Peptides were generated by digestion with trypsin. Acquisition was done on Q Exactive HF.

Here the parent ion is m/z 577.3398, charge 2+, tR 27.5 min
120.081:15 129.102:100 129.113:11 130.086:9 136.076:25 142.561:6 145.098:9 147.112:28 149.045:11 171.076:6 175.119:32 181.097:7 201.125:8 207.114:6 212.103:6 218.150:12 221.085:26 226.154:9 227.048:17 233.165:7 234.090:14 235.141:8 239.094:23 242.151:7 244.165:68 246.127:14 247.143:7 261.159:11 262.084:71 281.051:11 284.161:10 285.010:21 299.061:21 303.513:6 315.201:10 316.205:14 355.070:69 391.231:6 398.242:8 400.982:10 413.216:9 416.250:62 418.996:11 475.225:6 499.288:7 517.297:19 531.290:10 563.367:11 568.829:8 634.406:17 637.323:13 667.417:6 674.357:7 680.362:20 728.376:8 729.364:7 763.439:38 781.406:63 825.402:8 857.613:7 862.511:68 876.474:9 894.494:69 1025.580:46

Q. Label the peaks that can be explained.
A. 175.119 -> y1 +R | 563.367 -> y4 +FLK | 634.406 -> y5 +A | 763.439 -> y6 +E | 862.511 -> y7 +V | 1025.580 -> y8 +Y | 391.231 -> b3 +KYV | 568.829 -> precursor-NH3^2+ | 120.081 -> immonium F | 129.113 -> immonium R | 136.076 -> immonium Y

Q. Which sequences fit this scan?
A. KYVEAFLKR (near certain, 99%)

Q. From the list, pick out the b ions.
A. b3.

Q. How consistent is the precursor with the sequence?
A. Referenced to the computed m/z of 577.3400, the error is -0.4 ppm.

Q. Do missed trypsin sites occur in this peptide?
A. 2, located after K1 and K8.